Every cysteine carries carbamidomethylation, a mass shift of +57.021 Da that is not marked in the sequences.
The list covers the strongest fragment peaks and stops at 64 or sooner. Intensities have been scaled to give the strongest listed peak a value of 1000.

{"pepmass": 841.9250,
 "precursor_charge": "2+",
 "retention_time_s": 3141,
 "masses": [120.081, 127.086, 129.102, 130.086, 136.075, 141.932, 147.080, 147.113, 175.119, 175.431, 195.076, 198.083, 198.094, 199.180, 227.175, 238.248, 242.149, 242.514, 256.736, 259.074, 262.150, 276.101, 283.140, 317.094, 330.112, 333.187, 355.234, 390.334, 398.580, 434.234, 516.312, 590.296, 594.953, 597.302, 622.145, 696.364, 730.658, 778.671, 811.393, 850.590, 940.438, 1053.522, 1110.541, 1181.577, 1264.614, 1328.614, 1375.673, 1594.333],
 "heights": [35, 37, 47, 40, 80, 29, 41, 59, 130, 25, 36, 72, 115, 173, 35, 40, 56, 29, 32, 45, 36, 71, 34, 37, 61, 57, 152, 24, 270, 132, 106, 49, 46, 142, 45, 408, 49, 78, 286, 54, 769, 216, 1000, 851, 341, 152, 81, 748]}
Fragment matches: y1 +R (175.119) | y3 +SA (333.187) | y4 +T (434.234) | y5 +Y (597.302) | y6 +V (696.364) | y7 +D (811.393) | y8 +E (940.438) | y9 +I (1053.522) | y10 +G (1110.541) | y11 +A (1181.577) | y12 +M(+15.99) (1328.614) | b2 +LL (227.175) | b3 +Q (355.234) | y12-CH4SO (1264.614) | a2 (199.180) | internal LQ (242.149) | internal QM(+15.99) (276.101) | imm(Y) (136.075)
Candidate peptides:
1) LLQM(+15.99)AGIEDVYTSAR (near certain, 99%)
Modified residues: oxidation on M4 | Monoisotopic mass: 1681.8345 Da | Precursor error: +0.5 ppm | Explained intensity: 68% | Bond coverage: 12 of 14 | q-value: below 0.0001 | Source protein: Small ribosomal subunit protein uS5 (G4VH46) | Protein positions: 194-208 | Species: Schistosoma mansoni | Precursor neutral mass: 1681.835 Da | Order taken from the database: S13-A14

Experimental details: The biological material was derived from Schistosoma mansoni. Sample details: material: esophageal fragment of adult worm; time: adult, 45 days after mouse infection. Proteins were subjected to digestion with trypsin. MS instrument: Q Exactive HF.